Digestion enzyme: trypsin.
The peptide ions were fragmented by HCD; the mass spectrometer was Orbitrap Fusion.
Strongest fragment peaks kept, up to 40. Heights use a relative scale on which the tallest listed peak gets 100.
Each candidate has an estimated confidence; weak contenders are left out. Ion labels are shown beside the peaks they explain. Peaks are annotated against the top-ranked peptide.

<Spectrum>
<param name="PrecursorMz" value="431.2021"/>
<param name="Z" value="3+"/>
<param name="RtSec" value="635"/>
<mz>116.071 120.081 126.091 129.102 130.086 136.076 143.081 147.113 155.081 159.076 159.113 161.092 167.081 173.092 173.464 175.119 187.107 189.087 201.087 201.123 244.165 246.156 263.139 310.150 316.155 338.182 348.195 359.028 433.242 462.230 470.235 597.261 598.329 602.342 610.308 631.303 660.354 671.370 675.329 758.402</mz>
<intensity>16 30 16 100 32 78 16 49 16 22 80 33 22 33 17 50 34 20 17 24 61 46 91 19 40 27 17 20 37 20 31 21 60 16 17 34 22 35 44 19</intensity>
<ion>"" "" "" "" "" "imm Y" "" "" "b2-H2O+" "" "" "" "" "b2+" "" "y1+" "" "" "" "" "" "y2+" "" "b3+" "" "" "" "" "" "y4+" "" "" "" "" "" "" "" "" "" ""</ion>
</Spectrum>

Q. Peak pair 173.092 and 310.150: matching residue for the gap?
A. The spacing comes out at 137.058. That corresponds to histidine (H), residue mass 137.059.

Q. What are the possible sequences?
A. TAHVEYETDAR (firm, 99%)

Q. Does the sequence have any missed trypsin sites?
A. None.

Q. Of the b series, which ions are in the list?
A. b2 and b3.